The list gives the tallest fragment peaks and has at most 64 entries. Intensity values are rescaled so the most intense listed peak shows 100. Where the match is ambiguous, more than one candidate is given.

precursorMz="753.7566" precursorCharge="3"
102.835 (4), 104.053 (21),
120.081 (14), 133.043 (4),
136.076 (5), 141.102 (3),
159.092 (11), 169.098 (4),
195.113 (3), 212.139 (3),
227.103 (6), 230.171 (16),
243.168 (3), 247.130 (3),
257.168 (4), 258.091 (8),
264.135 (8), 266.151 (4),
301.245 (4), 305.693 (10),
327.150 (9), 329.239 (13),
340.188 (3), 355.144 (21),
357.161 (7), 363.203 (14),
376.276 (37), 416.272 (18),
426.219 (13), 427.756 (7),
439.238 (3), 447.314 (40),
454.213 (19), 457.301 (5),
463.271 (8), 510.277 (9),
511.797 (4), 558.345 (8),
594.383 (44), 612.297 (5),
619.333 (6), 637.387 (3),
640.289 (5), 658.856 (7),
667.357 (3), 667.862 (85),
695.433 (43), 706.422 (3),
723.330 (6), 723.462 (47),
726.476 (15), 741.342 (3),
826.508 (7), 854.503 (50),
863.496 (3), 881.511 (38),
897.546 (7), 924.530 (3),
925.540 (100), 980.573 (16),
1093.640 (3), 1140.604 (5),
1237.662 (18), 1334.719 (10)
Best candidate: (tmt)-VSPPLMAPPC(cam)VWTFAK(tmt)
Reliability: confident
Cleavages seen: 13 of 15 | Source protein: GOLD domain-containing protein (Tmed8, A0ABK0M1P8) | Protein positions: 153-168
Peak identities: 376.276 y1, 447.314 y2, 594.383 y3, 695.433 y4, 881.511 y5, 980.573 y6, 1140.604 y7, 1237.662 y8, 619.333 y8++, 1334.719 y9, 667.862 y9++, 329.239 b1, 416.272 b2, 723.462 b5, 854.503 b6, 925.540 b7, 863.496 y5-H2O, 658.856 y9-H2O++, 301.245 a1, 826.508 a6, 897.546 a7, 141.102 internal-AP-CO, 169.098 internal-AP, 195.113 internal-PP, 258.091 internal-PC(cam), 266.151 internal-APP, 355.144 internal-PPC(cam), 357.161 internal-PC(cam)V, 439.238 internal-PPLM, 454.213 internal-PPC(cam)V, 510.277 internal-PPLMA, 640.289 internal-PPC(cam)VW, 741.342 internal-PPC(cam)VWT, 104.053 M immonium, 120.081 F immonium, 133.043 C(cam) immonium, 159.092 W immonium, 230.171 whole tag

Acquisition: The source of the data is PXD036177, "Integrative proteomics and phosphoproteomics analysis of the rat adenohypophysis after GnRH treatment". The sample originates from Rattus norvegicus. Sample conditions: material: adenohypophysis; multiplexed conditions: negative control and GnRH (gonadorelin) treated. The digestion used trypsin. Mass spectrometer: Q Exactive HF. Fragmentation method: HCD.